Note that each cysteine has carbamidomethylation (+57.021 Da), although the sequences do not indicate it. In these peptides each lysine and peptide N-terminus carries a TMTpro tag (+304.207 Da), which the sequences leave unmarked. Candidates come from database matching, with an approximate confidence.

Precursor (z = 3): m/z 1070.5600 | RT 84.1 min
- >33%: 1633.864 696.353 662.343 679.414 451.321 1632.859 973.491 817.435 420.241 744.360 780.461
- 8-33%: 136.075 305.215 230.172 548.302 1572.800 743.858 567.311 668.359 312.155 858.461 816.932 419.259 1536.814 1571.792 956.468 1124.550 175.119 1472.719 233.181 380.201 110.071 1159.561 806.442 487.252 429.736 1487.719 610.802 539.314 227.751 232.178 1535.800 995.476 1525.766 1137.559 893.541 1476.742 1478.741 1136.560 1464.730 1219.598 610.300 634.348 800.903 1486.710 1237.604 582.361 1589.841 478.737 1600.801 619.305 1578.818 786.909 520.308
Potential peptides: unidentified

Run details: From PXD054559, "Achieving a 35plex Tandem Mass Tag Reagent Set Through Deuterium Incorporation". The sample is from Homo sapiens. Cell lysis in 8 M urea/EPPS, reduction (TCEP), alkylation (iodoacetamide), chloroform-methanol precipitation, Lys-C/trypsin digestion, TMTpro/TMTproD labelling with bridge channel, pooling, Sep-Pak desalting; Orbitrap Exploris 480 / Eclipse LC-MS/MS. Experimental condition: material: cells. The digesting enzyme was trypsin. Frag. method: HCD.